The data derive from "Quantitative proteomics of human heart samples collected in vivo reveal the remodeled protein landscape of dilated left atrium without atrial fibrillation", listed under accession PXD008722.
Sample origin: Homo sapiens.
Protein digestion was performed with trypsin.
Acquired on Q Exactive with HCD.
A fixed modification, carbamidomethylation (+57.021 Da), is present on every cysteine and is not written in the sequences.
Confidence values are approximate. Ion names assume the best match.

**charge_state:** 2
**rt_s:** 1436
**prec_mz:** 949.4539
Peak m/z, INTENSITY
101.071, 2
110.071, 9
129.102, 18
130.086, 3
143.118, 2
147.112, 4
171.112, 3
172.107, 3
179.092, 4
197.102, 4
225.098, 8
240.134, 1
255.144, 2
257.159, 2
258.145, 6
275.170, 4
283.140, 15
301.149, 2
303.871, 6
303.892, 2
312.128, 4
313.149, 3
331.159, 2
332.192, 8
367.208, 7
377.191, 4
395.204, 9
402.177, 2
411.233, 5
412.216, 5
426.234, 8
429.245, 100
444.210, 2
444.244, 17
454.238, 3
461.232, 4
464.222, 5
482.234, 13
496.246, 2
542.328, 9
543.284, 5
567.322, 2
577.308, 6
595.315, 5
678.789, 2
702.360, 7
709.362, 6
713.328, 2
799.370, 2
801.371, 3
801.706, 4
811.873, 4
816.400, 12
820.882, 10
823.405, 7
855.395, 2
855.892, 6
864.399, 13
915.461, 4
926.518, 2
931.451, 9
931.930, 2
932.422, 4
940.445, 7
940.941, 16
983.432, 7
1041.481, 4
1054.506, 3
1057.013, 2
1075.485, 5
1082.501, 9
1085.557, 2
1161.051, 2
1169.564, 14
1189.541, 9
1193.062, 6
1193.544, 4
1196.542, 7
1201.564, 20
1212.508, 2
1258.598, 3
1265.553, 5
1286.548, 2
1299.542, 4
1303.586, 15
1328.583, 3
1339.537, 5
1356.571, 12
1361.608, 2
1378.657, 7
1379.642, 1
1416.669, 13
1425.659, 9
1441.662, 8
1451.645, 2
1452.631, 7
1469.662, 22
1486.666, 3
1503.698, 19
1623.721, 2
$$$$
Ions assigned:
ion	m/z
y(1) +K	147.112
y(2) +Q	275.170
y(3) +G	332.192
y(4) +P	429.245
y(5) +L	542.328
y(6) +C	702.360
y(7) +N	816.400
y(8) +V	915.461
y(9) +C	1075.485
y(10) +N	1189.541
y(11) +N	1303.586
y(12) +L	1416.669
y(13) +S	1503.698
y(14) 2+ +H	820.882
y(15) 2+ +S	864.399
b(2) +AV	171.112
b(3) +S	258.145
b(4) +H	395.204
b(5) +S	482.234
b(6) +L	595.315
b(7) +N	709.362
b(8) +N	823.405
b(9) +C	983.432
b(10) +V	1082.501
b(11) +N	1196.542
b(12) +C	1356.571
b(12) 2+	678.789
b(13) +L	1469.662
b(15) +PG	1623.721
y(1)-H2O	129.102
y(1)-NH3	130.086
y(2)-H2O	257.159
y(4)-H2O	411.233
y(4)-NH3	412.216
y(7)-NH3	799.370
y(11)-NH3	1286.548
y(13)-NH3	1486.666
y(14)-H2O 2+	811.873
y(15)-H2O 2+	855.395
y(15)-NH3 2+	855.892
b(3)-H2O	240.134
b(4)-H2O	377.191
b(5)-H2O	464.222
b(6)-H2O	577.308
b(12)-NH3	1339.537
b(13)-H2O	1451.645
b(13)-NH3	1452.631
a(2)	143.118
a(4)	367.208
a(5)	454.238
a(6)	567.322
a(10)	1054.506
a(12)	1328.583
a(13)	1441.662
precursor-H2O 2+	940.445
precursor-NH3 2+	940.941
int(SH-CO)	197.102
int(SH)	225.098
int(PGQ)	283.140
int(SHS)	312.128
imm. Q	101.071
imm. H	110.071
Shortlist:
#1 AVSHSLNNCVNCLPGQK [confident]
Mods: only the fixed ones | Matched intensity: 75% | Backbone bonds with an ion: 15 of 16 | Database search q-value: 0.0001 | Protein's organism: Homo sapiens